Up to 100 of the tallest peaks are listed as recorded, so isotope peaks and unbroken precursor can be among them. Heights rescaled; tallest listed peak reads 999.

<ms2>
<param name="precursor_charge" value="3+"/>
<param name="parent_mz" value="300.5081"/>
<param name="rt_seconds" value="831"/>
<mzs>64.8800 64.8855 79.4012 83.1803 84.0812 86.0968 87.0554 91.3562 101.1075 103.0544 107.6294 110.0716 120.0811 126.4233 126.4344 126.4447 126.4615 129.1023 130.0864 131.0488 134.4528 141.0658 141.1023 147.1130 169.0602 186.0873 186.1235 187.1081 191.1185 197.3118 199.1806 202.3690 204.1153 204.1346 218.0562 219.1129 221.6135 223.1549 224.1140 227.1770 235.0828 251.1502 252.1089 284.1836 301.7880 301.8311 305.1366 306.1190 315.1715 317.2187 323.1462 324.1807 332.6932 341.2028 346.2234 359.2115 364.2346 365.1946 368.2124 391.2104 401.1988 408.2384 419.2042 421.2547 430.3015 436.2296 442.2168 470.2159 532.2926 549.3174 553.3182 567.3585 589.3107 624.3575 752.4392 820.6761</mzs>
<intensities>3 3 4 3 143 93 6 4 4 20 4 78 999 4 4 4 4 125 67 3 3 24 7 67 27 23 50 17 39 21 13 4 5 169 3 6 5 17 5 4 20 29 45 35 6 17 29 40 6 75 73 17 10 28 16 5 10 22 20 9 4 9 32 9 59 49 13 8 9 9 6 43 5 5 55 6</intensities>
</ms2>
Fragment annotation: immonium K-NH3 = 84.0812; immonium L/I = 86.0968; immonium N = 87.0554; immonium K = 101.1075; immonium H = 110.0716; immonium F = 120.0811; y1-H2O = 129.1023; y1-NH3 = 130.0864; y1 = 147.1130; int AN = 186.0873; y2-H2O = 186.1235; y2-NH3 = 187.1081; a2 = 191.1185; int LI-CO = 199.1806; y2 = 204.1346; b2 = 219.1129; int HL-CO = 223.1549; int NH-CO = 224.1140; int LI = 227.1770; int HL = 251.1502; int NH = 252.1089; y5++ = 284.1836; y3 = 317.2187; int ANH = 323.1462; y6-NH3++ = 332.6932; y6++ = 341.2028; int HLI = 364.2346; int NHL = 365.1946; y7-NH3++ = 368.2124; int HLIG = 421.2547; y4 = 430.3015; int ANHL = 436.2296; a4 = 442.2168; b4 = 470.2159; y5 = 567.3585; y7 = 752.4392
First choice: FANHLIGK 0.99
Elemental formula: C42H66N12O10
Calculated monoisotopic mass: 898.5025 Da
Cleavages seen: 7 of 7
Protein match: K Homology domain-containing protein (SMACR_06322, A0A8S9A2Y0)
Species: Sordaria macrospora
Observed mass: 898.502 Da

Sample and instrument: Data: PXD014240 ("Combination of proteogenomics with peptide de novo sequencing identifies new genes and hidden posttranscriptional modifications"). In terms of species, the sample is from Sordaria macrospora. Recorded for this sample: strain: R19027 (wild type); genotype: wild type; genome: PRJNA391581; material: mycelium; time: 7 days; medium: BMM liquid medium; method: trypsin digestion, pH 8. Digestion was done with trypsin.